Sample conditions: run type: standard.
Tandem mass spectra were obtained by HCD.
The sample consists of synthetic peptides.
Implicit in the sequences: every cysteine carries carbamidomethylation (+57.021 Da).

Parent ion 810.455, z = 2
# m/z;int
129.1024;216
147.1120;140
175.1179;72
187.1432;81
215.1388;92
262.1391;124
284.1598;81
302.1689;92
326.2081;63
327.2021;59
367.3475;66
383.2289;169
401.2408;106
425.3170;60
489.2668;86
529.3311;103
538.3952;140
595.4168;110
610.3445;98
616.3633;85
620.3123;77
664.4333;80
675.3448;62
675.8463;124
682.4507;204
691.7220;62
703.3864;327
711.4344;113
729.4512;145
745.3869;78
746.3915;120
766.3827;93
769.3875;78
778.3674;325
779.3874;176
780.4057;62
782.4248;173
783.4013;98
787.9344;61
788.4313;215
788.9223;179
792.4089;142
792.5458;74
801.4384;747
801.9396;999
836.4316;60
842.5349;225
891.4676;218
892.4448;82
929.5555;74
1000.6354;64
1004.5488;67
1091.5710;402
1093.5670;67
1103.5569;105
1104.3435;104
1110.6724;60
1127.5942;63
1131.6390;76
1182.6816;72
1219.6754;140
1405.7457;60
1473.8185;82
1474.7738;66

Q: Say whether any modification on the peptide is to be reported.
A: No.

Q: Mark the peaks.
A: 147.1120 = y1+ +K, 262.1391 = y2+ +D, 489.2668 = y4+ +NL, 620.3123 = y5+ +M, 778.3674 = y7+ +SA, 891.4676 = y8+ +L, 1004.5488 = y9+ +I, 1091.5710 = y10+ +S, 1219.6754 = y11+ +K, 610.3445 = y11++, 1405.7457 = y13+ +SV, 703.3864 = y13++, 215.1388 = b2+ +TL, 302.1689 = b3+ +S, 401.2408 = b4+ +V, 529.3311 = b5+ +K, 616.3633 = b6+ +S, 729.4512 = b7+ +I, 842.5349 = b8+ +L, 929.5555 = b9+ +S, 1131.6390 = b11+ +AM, 1473.8185 = b14+ +NLD, 129.1024 = y1-H2O+, 284.1598 = b3-H2O+, 383.2289 = b4-H2O+, 711.4344 = b7-H2O+, 187.1432 = a2+, 801.4384 = p-H2O++, 801.9396 = p-NH3++

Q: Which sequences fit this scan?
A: TLSVKSILSAMNLDK, 99%

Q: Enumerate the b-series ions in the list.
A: b2, b3, b4, b5, b6, b7, b8, b9, b11 and b14.

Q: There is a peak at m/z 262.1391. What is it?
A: You are looking at y2+ at m/z 262.1391, which corresponds to the last 2 residues (DK), charge 1+.